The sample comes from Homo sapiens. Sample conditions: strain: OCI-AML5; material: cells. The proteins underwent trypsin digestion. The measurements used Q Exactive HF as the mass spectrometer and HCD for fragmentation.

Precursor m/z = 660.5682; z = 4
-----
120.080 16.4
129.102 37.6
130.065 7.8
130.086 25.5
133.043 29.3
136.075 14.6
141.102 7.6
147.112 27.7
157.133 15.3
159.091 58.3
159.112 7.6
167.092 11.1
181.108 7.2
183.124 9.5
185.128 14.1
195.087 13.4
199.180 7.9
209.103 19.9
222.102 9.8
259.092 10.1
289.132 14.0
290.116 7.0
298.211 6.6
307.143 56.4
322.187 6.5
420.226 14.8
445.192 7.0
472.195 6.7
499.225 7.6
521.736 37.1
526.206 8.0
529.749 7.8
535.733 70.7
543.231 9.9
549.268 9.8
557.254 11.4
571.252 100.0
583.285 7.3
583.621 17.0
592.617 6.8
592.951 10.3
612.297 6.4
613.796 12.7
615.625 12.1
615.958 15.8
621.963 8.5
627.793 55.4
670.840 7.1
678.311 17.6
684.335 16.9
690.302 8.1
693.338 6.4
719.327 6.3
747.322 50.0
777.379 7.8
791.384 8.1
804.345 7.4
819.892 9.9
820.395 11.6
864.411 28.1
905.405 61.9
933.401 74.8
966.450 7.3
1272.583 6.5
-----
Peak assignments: 147.11 is y1 +K, 307.14 is y2 +C(cam), 420.23 is y3 +L, 549.27 is y4 +E, 678.31 is y5 +E, 777.38 is y6 +V, 864.41 is y7 +S, 529.75 is y9^2 +GH, 1272.58 is y11 +VD, 693.34 is y12^2 +I, 183.12 is b1 +(+26)-R, 472.20 is b3 +C(cam)E, 543.23 is b4 +A, 690.30 is b5 +F, 747.32 is b6 +G, 933.40 is b7 +W, 535.73 is b8^2 +H, 571.25 is b9^2 +A, 627.79 is b10^2 +I, 684.34 is b11^2 +I, 791.38 is b13^2 +VD, 819.89 is b14^2 +G, 592.62 is b15^3 +H, 129.10 is y1-H2O, 130.09 is y1-NH3, 289.13 is y2-H2O, 290.12 is y2-NH3, 526.21 is b4-NH3, 719.33 is a6, 905.41 is a7, 157.13 is int(AI-CO), 167.09 is int(GH-CO), 181.11 is int(HA-CO), 185.13 is int(AI), 195.09 is int(GH), 209.10 is int(HA), 259.09 is int(EE), 298.21 is int(AII), 322.19 is int(HAI), 445.19 is int(SVEE), 120.08 is Imm-F, 133.04 is Imm-C(cam), 159.09 is Imm-W, 592.95 is b15^3 isotope, 820.40 is b14^2 isotope
Call: (+26)-RC(cam)EAFGWHAIIVDGHSVEELC(cam)K, probability 85%
Modified residues: an acetaldehyde adduct on the N-terminus, carbamidomethylation on C2 and carbamidomethylation on C21
Mass error: +0.6 ppm
Explained intensity: 83%
Cleavages seen: 19 of 21
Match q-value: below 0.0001
Protein's organism: Homo sapiens
Order not fixed by the main ion series: C2-E3, V12-D13